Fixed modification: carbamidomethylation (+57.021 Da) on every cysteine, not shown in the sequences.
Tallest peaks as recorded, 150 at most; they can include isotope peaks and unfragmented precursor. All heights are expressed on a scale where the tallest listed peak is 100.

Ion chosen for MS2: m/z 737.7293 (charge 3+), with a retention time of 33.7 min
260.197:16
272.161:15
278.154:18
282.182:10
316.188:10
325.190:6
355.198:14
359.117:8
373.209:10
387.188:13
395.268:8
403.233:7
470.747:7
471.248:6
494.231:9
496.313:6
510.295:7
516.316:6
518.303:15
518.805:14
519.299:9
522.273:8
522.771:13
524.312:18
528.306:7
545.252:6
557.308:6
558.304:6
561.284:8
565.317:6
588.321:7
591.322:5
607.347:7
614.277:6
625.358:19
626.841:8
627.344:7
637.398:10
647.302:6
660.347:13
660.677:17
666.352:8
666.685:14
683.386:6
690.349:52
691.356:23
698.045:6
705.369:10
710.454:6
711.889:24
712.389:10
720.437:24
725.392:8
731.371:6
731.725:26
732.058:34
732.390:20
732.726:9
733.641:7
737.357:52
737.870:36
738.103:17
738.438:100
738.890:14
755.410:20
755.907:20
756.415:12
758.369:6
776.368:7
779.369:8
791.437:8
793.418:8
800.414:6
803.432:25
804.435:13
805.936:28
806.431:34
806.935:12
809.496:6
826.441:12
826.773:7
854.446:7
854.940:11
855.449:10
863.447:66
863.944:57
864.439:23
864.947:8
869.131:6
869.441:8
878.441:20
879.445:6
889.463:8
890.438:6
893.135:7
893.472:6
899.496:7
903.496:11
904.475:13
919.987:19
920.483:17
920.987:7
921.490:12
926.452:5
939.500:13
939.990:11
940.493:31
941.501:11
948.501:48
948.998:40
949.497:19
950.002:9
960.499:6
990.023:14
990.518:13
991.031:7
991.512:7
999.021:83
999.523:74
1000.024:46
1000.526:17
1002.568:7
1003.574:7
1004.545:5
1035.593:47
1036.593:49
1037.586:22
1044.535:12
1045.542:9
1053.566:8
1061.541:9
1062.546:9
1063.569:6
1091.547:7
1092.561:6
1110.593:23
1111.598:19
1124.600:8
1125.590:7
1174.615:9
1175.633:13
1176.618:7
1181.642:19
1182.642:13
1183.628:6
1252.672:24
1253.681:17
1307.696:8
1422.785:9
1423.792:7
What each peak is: 278.154 y2, 494.231 y4, 690.349 y6, 803.432 y7, 940.493 y8, 470.747 y8++, 1053.566 y9, 1110.593 y10, 1181.642 y11, 591.322 y11++, 1252.672 y12, 626.841 y12++, 683.386 y13++, 1422.785 y14, 711.889 y14++, 755.410 y15++, 805.936 y16++, 863.447 y17++, 919.987 y18++, 948.501 y19++, 999.021 y20++, 666.352 y20+++, 316.188 b3, 373.209 b4, 854.446 y17-H2O++, 854.940 y17-NH3++, 939.500 y19-H2O++, 939.990 y19-NH3++, 990.023 y20-H2O++, 355.198 b4-H2O, 731.725 precursor-H2O+++, 272.161 int(LTG), 387.188 int(TGLD), 471.248 y8++ 13C, 627.344 y12++ 13C, 666.685 y20+++ 13C, 691.356 y6 13C, 712.389 y14++ 13C, 732.058 precursor-H2O+++ 13C, 732.390 precursor-H2O+++ 13C2, 732.726 precursor-H2O+++ 13C3, 755.907 y15++ 13C, 756.415 y15++ 13C2, 804.435 y7 13C, 806.431 y16++ 13C, 806.935 y16++ 13C2, 855.449 y17-NH3++ 13C, 863.944 y17++ 13C, 864.439 y17++ 13C2, 864.947 y17++ 13C3, 920.483 y18++ 13C, 920.987 y18++ 13C2, 921.490 y18++ 13C3, 941.501 y8 13C, 948.998 y19++ 13C, 949.497 y19++ 13C2, 950.002 y19++ 13C3, 990.518 y20-H2O++ 13C, 999.523 y20++ 13C, 1000.024 y20++ 13C2, 1000.526 y20++ 13C3, 1111.598 y10 13C, 1182.642 y11 13C, 1253.681 y12 13C, 1423.792 y14 13C
Putative IDs:
  TLTGLDTSGLAAGLHLPVSEMK [confident, 99%]
Intensity explained: 57%
From protein: Peptidase, U32 family (MXAN_5839, Q1D047)
Neutral mass: 2210.166 Da
Peptide ends: one end was not made by the enzyme

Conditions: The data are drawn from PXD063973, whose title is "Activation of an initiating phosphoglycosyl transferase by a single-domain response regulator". The material is from Myxococcus xanthus DK 1622. Sample details: strain: DK1622 background; material: cells. The digestion used trypsin. The fragmentation method was HCD, and the measurements were made on Orbitrap Exploris 480.